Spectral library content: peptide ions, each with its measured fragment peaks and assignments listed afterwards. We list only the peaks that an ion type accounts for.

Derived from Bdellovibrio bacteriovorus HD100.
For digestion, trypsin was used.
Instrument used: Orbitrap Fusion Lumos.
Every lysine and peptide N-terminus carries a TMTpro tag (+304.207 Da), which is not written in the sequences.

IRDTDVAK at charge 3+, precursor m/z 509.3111
305.21 14 whole tag
345.22 15 b3++
390.30 6 a1
418.30 17 b1
451.32 43 y1
453.25 100 b5++
502.79 8 b6++
522.36 48 y2
538.30 8 b7++
557.37 9 b2-NH3
621.43 42 y3
773.45 8 b4-NH3
888.47 34 b5-NH3
905.50 31 b5
1004.57 7 b6
1047.61 8 a7
1075.61 12 b7
How sure: 0.98